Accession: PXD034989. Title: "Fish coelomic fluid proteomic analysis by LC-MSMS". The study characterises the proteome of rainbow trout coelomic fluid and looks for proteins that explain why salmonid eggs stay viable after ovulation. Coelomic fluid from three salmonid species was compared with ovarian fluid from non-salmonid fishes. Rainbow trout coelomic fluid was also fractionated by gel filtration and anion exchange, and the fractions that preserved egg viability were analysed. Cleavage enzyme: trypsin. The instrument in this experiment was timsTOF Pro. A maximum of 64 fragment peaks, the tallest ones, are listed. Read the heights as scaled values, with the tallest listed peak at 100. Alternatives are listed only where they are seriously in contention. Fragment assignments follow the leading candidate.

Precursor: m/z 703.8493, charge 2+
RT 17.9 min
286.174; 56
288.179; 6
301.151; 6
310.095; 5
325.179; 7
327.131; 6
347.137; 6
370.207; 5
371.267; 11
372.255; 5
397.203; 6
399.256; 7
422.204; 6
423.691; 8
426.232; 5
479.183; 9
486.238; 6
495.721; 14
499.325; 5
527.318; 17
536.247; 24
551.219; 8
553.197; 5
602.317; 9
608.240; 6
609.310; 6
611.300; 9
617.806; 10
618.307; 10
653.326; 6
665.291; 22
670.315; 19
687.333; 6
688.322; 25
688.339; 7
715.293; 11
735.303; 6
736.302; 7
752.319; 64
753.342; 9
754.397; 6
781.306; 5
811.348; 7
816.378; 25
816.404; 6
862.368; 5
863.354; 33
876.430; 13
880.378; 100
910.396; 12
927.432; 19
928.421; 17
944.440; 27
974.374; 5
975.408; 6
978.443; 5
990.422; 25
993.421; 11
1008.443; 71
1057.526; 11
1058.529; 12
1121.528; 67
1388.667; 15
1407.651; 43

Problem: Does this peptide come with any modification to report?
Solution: Yes, the peptide carries oxidation on M11.

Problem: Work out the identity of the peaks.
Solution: b3 at 286.174, int(LQQ) at 370.207, b4 at 399.256, y3 at 422.204, y8-18^2 at 495.721, a5 at 499.325, b5 at 527.318, y4 at 536.247, y10^2 at 617.806, y10^2 iso1 at 618.307, y11^2 at 653.326, y5 at 665.291, y6-64 at 688.322, y6-17 at 735.303, y6 at 752.319, y7-64 at 816.378, y7-18 at 862.368, y7-17 at 863.354, y7 at 880.378, y8-64 at 944.440, y8-18 at 990.422, y8 at 1008.443, y9-64 at 1057.526, y9-64 iso1 at 1058.529, y9 at 1121.528

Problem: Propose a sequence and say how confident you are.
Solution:
- TALLQQSENQM[Oxidation]K (firm)